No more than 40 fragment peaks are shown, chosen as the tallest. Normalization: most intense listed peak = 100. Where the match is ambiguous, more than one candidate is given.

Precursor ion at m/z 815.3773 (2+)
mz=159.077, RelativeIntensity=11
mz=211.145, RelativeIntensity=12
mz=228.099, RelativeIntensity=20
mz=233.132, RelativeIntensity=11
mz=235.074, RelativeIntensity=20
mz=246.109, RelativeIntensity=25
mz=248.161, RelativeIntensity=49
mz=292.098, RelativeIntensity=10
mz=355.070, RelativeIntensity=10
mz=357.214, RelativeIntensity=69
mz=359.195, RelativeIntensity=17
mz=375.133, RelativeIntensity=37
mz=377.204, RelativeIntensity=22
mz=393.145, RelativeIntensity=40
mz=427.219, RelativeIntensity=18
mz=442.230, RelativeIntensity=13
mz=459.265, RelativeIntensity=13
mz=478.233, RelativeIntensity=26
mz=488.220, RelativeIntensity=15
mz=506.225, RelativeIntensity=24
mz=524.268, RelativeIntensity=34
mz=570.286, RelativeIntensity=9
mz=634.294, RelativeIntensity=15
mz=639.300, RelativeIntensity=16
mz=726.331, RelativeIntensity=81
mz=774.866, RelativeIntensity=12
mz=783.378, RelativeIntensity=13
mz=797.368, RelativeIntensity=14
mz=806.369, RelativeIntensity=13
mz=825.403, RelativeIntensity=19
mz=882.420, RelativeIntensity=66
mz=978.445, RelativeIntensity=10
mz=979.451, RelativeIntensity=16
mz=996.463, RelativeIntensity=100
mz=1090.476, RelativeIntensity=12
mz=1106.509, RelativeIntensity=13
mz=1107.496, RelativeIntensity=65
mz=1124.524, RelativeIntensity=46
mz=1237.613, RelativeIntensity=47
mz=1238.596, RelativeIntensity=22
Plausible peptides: {"TGSM[Oxidation]LQNGVSDFETK": 0.99}
Modifications: oxidation on M4 | Precursor error: +3.0 ppm | Intensity explained: 81% | Protein match: Spermatogenesis-associated serine-rich protein 2 (SPATS2, Q86XZ4) | Location: 175-189 | Measured neutral mass: 1628.740 Da
Annotation: {"159.077": "b2", "228.099": "b3-H2O", "235.074": "int. SM[Oxidation]", "246.109": "b3", "248.161": "y2", "292.098": "int. GSM[Oxidation]", "359.195": "y3-H2O", "375.133": "b4-H2O", "377.204": "y3", "393.145": "b4", "442.230": "b5-CH4SO", "478.233": "a5", "488.220": "b5-H2O", "506.225": "b5", "524.268": "y4", "570.286": "b6-CH4SO", "634.294": "b6", "639.300": "y5", "726.331": "y6", "783.378": "p-CH4SO²⁺", "806.369": "p-H2O²⁺", "825.403": "y7", "882.420": "y8", "978.445": "y9-H2O", "996.463": "y9", "1106.509": "y10-H2O", "1107.496": "y10-NH3", "1124.524": "y10", "1237.613": "y11"}

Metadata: The biological material was derived from Homo sapiens. Sample details: strain: HAP1; material: cells; dose: 5 µM; time: 4 hours; extract: diGly (ubiquitin remnant) peptide enrichment. Enzyme used for proteolysis: trypsin. Instrument used: Q Exactive Plus. Fragmentation used: HCD.